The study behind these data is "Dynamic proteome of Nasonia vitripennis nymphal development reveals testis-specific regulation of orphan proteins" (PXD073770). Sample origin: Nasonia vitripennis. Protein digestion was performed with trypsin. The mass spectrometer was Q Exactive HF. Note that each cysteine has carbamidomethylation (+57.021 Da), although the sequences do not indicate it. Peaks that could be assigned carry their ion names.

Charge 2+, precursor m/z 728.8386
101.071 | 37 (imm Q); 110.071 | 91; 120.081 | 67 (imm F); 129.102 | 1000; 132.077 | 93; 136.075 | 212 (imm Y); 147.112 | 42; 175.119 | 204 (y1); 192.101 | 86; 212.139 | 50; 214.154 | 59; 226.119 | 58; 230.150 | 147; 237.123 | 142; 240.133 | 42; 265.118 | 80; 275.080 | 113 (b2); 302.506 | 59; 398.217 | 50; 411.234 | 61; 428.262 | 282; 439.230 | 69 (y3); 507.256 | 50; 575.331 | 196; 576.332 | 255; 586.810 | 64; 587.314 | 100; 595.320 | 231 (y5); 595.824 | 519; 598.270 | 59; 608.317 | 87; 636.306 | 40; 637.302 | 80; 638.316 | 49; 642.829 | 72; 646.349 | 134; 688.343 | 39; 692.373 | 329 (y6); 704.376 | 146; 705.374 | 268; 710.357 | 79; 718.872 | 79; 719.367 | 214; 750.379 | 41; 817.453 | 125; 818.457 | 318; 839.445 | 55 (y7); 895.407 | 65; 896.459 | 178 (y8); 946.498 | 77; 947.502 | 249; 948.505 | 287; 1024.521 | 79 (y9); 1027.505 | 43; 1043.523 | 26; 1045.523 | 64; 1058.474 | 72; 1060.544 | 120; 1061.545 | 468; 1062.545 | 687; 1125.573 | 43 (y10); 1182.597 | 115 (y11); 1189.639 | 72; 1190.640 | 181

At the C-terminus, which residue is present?
Arginine, R.

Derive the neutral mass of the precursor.
Neutral mass = 2 × (m/z − 1.00728) = 1455.663 Da.

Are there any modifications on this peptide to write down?
No modifications to list.

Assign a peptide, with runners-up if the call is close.
NCGTQGFPGVYTR [near certain, 99%]